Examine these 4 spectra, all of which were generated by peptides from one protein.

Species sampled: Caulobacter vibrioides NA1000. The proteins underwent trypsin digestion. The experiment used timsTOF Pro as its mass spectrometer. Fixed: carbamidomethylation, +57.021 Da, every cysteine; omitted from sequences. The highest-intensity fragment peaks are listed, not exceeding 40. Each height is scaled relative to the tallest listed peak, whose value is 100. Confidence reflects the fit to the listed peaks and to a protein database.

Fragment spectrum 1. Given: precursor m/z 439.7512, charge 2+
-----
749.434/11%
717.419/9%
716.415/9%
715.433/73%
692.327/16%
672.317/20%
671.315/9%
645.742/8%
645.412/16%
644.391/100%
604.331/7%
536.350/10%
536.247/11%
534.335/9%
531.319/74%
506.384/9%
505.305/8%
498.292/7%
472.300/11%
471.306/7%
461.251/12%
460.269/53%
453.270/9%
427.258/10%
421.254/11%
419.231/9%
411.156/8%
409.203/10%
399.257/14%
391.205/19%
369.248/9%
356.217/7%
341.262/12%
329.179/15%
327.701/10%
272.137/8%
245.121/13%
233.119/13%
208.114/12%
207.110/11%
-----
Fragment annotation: y_4 460.269, y_5 531.319, y_6 644.391, y_7 715.433, b_4 419.231, y_3-H2O 329.179, a_2 207.110, int(ALAL) 369.248
Ranked matches:
* YALALEAK - 95%

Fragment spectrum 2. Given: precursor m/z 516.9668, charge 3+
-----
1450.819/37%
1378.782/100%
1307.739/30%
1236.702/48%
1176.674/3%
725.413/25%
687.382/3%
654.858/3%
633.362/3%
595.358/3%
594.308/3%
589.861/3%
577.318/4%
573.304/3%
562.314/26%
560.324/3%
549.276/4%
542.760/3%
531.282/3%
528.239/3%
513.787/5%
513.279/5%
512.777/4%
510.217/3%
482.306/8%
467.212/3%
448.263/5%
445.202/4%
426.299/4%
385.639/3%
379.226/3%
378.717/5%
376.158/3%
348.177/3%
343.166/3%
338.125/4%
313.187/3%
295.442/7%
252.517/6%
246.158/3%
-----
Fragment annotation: y_4 482.306, y_8²⁺ 448.263, y_9²⁺ 512.777, y_10²⁺ 562.314, y_11 1236.702, y_12 1307.739, y_13 1378.782, b_4 313.187, b_8 725.413, y_9²⁺ iso1 513.279
Ranked matches:
* VAAALVEAGREPPLR - 99%

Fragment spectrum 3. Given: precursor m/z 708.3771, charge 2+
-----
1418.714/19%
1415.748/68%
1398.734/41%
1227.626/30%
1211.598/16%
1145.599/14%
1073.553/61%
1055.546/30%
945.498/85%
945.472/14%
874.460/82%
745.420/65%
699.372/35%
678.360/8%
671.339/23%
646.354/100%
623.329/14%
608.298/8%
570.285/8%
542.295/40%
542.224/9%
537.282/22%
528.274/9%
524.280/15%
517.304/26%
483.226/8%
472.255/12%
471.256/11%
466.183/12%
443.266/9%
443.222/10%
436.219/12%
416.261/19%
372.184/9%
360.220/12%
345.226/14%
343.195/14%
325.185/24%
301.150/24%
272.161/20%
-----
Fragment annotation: y_3 345.226, y_4 416.261, y_5 517.304, y_6 646.354, y_7 745.420, y_8 874.460, y_9 945.498, y_10 1073.553, y_10²⁺ 537.282, y_12²⁺ 623.329, b_3 272.161, b_4 343.195, b_5 471.256, b_6 542.295, b_7 671.339, y_10-H2O 1055.546, y_10-H2O²⁺ 528.274, y_12-H2O 1227.626, b_4-H2O 325.185, b_6-H2O 524.280, p-H2O²⁺ 699.372, p 1415.748, int(TAQ) 301.150
Ranked matches:
* VATAQAEVETAAVR - 99%

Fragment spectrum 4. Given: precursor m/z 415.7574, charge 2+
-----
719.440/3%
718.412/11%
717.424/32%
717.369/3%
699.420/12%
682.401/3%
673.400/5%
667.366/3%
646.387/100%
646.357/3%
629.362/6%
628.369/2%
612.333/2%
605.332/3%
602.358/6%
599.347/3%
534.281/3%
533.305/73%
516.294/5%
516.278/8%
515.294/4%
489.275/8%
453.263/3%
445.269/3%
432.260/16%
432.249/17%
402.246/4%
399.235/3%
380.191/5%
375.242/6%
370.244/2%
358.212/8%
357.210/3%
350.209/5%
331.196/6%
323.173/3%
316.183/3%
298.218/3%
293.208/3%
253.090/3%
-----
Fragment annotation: y_3 375.242, y_4 432.260, y_5 533.305, y_6 646.387, y_7 717.424, b_3 298.218, y_3-NH3 358.212, y_5-H2O 515.294, y_5-NH3 516.278, y_6-H2O 628.369, y_6-NH3 629.362, y_7-H2O 699.420, y_7-H2O²⁺ 350.209
Ranked matches:
* LALTGSIR - 99%

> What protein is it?
Nickel-cobalt-cadmium resistance protein NccC (CCNA_02806, A0A0H3CA14).

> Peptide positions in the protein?
VATAQAEVETAAVR (111-124), YALALEAK (140-147), VAAALVEAGREPPLR (166-180), LALTGSIR (319-326).

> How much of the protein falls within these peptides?
11% of the sequence (45 out of 412 residues).